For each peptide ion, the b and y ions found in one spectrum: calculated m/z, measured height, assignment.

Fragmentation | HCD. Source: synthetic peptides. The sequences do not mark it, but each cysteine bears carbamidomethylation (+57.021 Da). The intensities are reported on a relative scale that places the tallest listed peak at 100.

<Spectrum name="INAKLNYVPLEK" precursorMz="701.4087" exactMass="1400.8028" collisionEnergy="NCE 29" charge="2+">
<mz>147.113 228.134 276.155 389.239 427.266 486.292 540.350 552.327 585.361 587.845 644.867 654.393 748.424 817.457 862.467 916.525 975.551 1103.646 1288.726</mz>
<intensity>7 2 10 4 37 100 11 4 13 2 16 2 11 5 35 14 39 1 3</intensity>
<ann>"y_1" "b_2" "y_2" "y_3" "b_4" "y_4" "b_5" "y_9^2" "y_5" "y_10^2" "y_11^2" "b_6" "y_6" "b_7" "y_7" "b_8" "y_8" "y_9" "y_11"</ann>
</Spectrum>

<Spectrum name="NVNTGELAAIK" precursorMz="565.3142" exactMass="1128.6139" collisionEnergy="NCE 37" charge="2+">
<mz>147.113 214.119 260.197 328.162 331.234 402.271 429.209 515.355 644.398 701.419 802.467 916.510 1015.578</mz>
<intensity>54 100 40 16 62 66 2 49 16 64 43 93 1</intensity>
<ann>"y_1" "b_2" "y_2" "b_3" "y_3" "y_4" "b_4" "y_5" "y_6" "y_7" "y_8" "y_9" "y_10"</ann>
</Spectrum>

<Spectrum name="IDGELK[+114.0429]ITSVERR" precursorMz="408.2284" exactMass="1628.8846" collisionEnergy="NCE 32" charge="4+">
<mz>166.114 175.119 229.118 286.140 323.685 331.220 368.216 374.209 405.910 415.182 430.751 448.925 460.263 467.932 506.274 551.820 608.362 646.363 672.883 701.394 747.411 860.495</mz>
<intensity>14 21 9 7 8 15 4 50 3 11 100 7 3 4 3 52 53 8 14 9 5 4</intensity>
<ann>"y_2^2" "y_1" "b_2" "b_3" "y_5^2" "y_2" "y_8^3" "y_6^2" "y_9^3" "b_4" "y_7^2" "y_10^3" "y_3" "y_11^3" "y_12^3" "y_8^2" "y_9^2" "y_5" "y_10^2" "y_11^2" "y_6" "y_7"</ann>
</Spectrum>

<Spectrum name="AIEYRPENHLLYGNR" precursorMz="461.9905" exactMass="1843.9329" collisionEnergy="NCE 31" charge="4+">
<mz>175.119 185.128 289.162 346.183 436.741 477.234 493.762 509.247 511.264 554.278 555.770 591.973 606.810 622.331 633.336 735.415 766.392 830.913 973.474</mz>
<intensity>8 17 1 18 6 1 3 72 16 30 2 5 5 100 1 26 3 3 2</intensity>
<ann>"y_1" "b_2" "y_2" "y_3" "y_7^2" "b_4" "y_8^2" "y_4" "y_12^3" "y_13^3" "b_9^2" "y_14^3" "y_10^2" "y_5" "b_5" "y_6" "y_12^2" "y_13^2" "b_8"</ann>
</Spectrum>

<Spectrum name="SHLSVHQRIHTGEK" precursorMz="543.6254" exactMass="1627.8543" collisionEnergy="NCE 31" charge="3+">
<mz>147.113 167.092 225.098 333.177 338.182 425.214 434.225 473.254 484.767 553.297 571.283 598.326 602.831 646.347 648.850 661.342 677.360 684.367 702.889 741.882 771.418 840.469 968.527 1105.586</mz>
<intensity>8 2 57 4 15 1 6 1 1 8 2 2 7 49 1 1 1 1 100 9 1 1 2 1</intensity>
<ann>"y_1" "y_3^2" "b_2" "y_3" "b_3" "b_4" "y_4" "b_8^2" "y_8^2" "y_9^2" "y_5" "b_10^2" "y_10^2" "y_11^2" "b_11^2" "b_6" "b_12^2" "y_6" "y_12^2" "b_13^2" "y_13^2" "y_7" "y_8" "y_9"</ann>
</Spectrum>

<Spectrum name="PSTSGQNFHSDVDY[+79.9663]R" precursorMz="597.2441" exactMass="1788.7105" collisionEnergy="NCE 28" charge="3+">
<mz>175.119 185.092 418.149 478.715 486.185 632.244 686.792 709.280 747.271 752.796 803.320 819.363 834.303 846.836 971.362 1118.430</mz>
<intensity>6 27 71 5 12 7 5 34 12 46 75 7 37 100 18 6</intensity>
<ann>"y_1" "b_2" "y_2" "b_9^2" "y_7^2" "y_4" "b_13^2" "y_11^2" "y_5" "y_12^2" "y_13^2" "b_8" "y_6" "y_14^2" "y_7" "y_8"</ann>
</Spectrum>

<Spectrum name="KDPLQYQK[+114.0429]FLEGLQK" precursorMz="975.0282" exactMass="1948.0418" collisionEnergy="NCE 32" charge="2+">
<mz>147.113 244.129 275.171 445.277 574.320 582.325 687.404 745.388 834.472 853.467 873.446 1076.610 1204.668 1262.653 1367.732 1495.790</mz>
<intensity>34 56 52 96 57 41 52 28 66 100 45 76 62 25 87 32</intensity>
<ann>"y_1" "b_2" "y_2" "y_4" "y_5" "b_5" "y_6" "b_6" "y_7" "y_13^2" "b_7" "y_8" "y_9" "b_9" "y_10" "y_11"</ann>
</Spectrum>

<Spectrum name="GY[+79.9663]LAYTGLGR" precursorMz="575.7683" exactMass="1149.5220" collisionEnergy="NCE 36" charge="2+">
<mz>175.119 232.140 301.058 345.224 402.246 414.142 485.180 503.294 666.357 737.394 850.478</mz>
<intensity>6 6 100 3 19 39 5 37 59 59 29</intensity>
<ann>"y_1" "y_2" "b_2" "y_3" "y_4" "b_3" "b_4" "y_5" "y_6" "y_7" "y_8"</ann>
</Spectrum>